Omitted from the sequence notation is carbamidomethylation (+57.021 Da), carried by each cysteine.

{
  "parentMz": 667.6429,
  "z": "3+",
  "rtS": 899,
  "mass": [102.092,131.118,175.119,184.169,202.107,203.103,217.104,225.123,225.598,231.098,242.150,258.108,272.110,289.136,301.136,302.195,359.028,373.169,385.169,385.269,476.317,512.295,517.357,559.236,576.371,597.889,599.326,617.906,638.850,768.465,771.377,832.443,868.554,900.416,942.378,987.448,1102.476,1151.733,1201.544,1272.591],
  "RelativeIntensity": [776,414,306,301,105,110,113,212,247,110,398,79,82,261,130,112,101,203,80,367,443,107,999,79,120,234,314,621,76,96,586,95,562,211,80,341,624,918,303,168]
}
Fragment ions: 175.119 y(1) +R, 512.295 y(4) +SLH, 599.326 y(5) +S, 771.377 y(7) +GD, 900.416 y(8) +E, 987.448 y(9) +S, 1102.476 y(10) +D, 1201.544 y(11) +V, 1272.591 y(12) +A, 242.150 b(2) +LQ, 225.123 b(2)-NH3, 373.169 int AVDS
Candidates, best first:
1. LQTEEQAVDSEGDSSLHR - 0.99
Molecular formula: C80H129N25O35 | Matched intensity: 33% | Cleavages seen: 10 of 17 | Protein: Endosomal/lysosomal proton channel TMEM175 (Tmem175, Q9CXY1) | Protein's organism: Mus musculus | Order taken from the database: L1-Q2, T3-Q6, G12-D13, S15-H17

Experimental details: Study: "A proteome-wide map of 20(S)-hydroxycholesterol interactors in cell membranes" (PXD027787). This sample is of Mus musculus origin. Biotinylated probe pulldowns from NIH3T3 cell lysates; on-bead reduction, alkylation and trypsin digestion; C18 stage-tip desalting; TMT6/TMT10 labelling or label-free; Orbitrap Eclipse with real-time search and Q Exactive HF. Sample details: strain: NIH3T3; material: cell lysate; extract: biotinylated 20(S)-hydroxycholesterol probe pulldown. Enzyme: trypsin. Peptides were fragmented with HCD.